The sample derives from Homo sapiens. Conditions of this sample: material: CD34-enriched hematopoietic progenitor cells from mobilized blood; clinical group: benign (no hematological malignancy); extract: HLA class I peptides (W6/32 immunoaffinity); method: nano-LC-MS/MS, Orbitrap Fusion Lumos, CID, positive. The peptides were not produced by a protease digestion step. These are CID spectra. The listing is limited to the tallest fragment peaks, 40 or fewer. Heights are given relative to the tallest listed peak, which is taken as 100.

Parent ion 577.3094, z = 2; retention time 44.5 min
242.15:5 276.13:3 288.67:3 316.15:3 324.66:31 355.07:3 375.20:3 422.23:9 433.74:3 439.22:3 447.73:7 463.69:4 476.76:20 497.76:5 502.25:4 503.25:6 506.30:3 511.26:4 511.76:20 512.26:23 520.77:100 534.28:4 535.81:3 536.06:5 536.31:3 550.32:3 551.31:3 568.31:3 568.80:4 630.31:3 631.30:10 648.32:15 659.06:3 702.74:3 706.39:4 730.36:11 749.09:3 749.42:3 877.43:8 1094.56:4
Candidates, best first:
1) RRYGDVFQI (90%)
Modifications: none
Precursor mass error: +0.2 ppm
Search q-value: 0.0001
From protein: Cytochrome P450 1B1 (CYP1B1, Q16678)
Species: Homo sapiens
Order taken from the database: R1-D5, V6-F7
Marked peaks: y4 = 506.30; b5 = 648.32; b5 2+ = 324.66; b7 2+ = 447.73; b8 2+ = 511.76; y2-H2O = 242.15; b5-H2O = 630.31; b5-NH3 = 631.30; b5-NH3 2+ = 316.15; b6-NH3 = 730.36; b7-NH3 = 877.43; b7-NH3 2+ = 439.22; b8-NH3 2+ = 503.25; parent-H2O 2+ = 568.31; parent-NH3 2+ = 568.80; int VFQ = 375.20